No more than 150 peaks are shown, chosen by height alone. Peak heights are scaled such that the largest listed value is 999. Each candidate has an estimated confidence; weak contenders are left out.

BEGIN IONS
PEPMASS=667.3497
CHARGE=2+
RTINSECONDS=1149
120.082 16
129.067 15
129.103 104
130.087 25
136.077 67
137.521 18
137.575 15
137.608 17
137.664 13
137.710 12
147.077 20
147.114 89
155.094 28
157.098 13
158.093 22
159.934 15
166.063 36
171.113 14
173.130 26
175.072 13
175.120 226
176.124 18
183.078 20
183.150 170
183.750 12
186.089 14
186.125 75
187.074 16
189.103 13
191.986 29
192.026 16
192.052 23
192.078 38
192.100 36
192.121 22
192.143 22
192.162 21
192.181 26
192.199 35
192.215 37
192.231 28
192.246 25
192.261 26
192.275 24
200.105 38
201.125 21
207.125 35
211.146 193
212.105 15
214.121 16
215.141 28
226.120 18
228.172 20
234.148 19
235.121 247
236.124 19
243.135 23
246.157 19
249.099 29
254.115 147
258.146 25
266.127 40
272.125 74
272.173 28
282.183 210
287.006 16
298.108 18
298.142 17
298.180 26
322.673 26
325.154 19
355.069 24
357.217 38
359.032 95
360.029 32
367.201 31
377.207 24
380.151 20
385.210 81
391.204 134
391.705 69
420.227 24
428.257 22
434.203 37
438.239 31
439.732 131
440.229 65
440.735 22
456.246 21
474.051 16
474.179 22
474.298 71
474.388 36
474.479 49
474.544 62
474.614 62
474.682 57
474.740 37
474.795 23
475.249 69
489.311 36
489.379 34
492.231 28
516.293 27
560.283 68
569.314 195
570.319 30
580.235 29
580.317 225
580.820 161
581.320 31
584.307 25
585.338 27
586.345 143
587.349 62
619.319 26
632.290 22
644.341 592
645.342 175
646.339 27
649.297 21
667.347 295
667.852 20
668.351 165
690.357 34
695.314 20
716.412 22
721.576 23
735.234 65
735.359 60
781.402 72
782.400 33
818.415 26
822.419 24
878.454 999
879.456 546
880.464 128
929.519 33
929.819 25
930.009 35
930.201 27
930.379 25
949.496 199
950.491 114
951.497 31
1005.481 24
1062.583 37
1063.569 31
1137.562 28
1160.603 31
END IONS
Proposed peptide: SSPLAPHPISGDR
Certainty: almost certain
Next best: none
Elemental formula: C57H92N18O19
Monoisotopic mass: 1332.6786 Da
Mass error: +4.7 ppm
Share of listed intensity explained: 63%
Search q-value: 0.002
Source protein: Structure-specific endonuclease subunit SLX4 (SLX4, Q8IY92)
Protein positions: 1354-1366
Precursor neutral mass: 1332.685 Da
Residues the ladder does not order: P8-I9, S10-D12
Peak labels: a2 147.077 | y1-17 158.093 | internal IS-28 173.130 | b2 175.072 | y1 175.120 | y1 isotope 176.124 | internal PL-28 183.150 | internal IS 201.125 | internal PH-28 207.125 | internal PL 211.146 | internal PH 235.121 | internal PH isotope 236.124 | b3-18 254.115 | internal ISG 258.146 | b3 272.125 | internal PLA 282.183 | internal SPL 298.180 | y6^2 322.673 | a4 357.217 | b4-18 367.201 | b4 385.210 | y7^2 391.204 | y7^2 isotope 391.705 | a5 428.257 | y4 434.203 | b5-18 438.239 | y8^2 439.732 | y8^2 isotope 440.229 | y8^2 2nd isotope 440.735 | b5 456.246 | y9^2 475.249 | internal PLAPH 516.293 | y11^2 580.317 | y11^2 isotope 580.820 | y11^2 2nd isotope 581.320 | y6 644.341 | y6 isotope 645.342 | precursor^2 667.347 | precursor^2 isotope 667.852 | b7 690.357 | y7 781.402 | y7 isotope 782.400 | y8 878.454 | y8 isotope 879.456 | y8 2nd isotope 880.464 | y9 949.496 | y9 isotope 950.491 | y9 2nd isotope 951.497 | y10 1062.583

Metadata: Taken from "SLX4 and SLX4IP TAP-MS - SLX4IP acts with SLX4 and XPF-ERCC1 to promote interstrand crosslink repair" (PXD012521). The sample is from Homo sapiens. Recorded for this sample: strain: HEK293T; material: cells; treatment: untreated; extract: tandem affinity purification (streptavidin and S-protein beads). Protein digestion was performed with trypsin. The fragmentation method was HCD, and the measurements were made on Q Exactive.